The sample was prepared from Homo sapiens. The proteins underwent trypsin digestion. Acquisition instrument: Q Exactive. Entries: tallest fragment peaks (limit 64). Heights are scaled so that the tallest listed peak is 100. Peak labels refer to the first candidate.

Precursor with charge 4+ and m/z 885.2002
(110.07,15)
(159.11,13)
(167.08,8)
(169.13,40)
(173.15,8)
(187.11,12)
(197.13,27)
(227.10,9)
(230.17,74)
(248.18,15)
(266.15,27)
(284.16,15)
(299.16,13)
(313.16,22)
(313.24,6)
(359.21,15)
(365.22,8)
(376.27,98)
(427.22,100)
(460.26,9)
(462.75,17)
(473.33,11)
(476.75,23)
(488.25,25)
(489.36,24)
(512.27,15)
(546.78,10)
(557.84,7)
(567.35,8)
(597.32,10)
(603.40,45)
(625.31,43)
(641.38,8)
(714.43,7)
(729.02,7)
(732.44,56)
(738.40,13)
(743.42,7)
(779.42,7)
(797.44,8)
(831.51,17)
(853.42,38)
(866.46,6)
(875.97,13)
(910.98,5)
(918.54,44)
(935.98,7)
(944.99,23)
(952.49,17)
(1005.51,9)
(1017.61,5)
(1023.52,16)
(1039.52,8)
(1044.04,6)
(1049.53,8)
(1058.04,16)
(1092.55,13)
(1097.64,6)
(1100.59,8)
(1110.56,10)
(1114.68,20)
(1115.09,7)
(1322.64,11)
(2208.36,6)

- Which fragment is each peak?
  y1 +K(tmt) (376.27); y2 +I (489.36); y3 +N (603.40); y4 +E (732.44); y5 +V (831.51); y6 +S (918.54); y7 +V (1017.61); y8²⁺ +P (557.84); b1 +(tmt)-E (359.21); b2 +E (488.25); b3 +H (625.31); b3²⁺ (313.16); b4 +L (738.40); b5 +D (853.42); b5²⁺ (427.22); b6 +V (952.49); b6²⁺ (476.75); b7 +A (1023.52); b7²⁺ (512.27); b8 +S (1110.56); b10 +PD (1322.64); b12²⁺ +K(tmt)A (875.97); y4-H2O (714.43); y8-NH3 (1097.64); b7-H2O (1005.51); b8-H2O (1092.55); b8-H2O²⁺ (546.78); a2 (460.26); a3 (597.32); internal-VS-CO (159.11); internal-PV-CO (169.13); internal-VS (187.11); internal-PV (197.13); internal-PE (227.10); internal-PVS-H2O (266.15); internal-PVS (284.16); internal-PDK(tmt)A (641.38); Imm-H (110.07); whole tag (230.17)

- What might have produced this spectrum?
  {"(tmt)-EEHLDVASPDK(tmt)AS(ph)S(ph)PELPVSVENIK(tmt)": "95%"}

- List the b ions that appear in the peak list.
  b1, b2, b3, b4, b5, b6, b7, b8, b10 and b12.

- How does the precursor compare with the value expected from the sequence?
  The calculated m/z comes out at 885.1988, for an error of +1.6 ppm.

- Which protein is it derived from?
  Lethal(3)malignant brain tumor-like protein 2 (L3MBTL2, Q969R5), residues 676 to 700.

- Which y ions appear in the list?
  y1, y2, y3, y4, y5, y6, y7 and y8.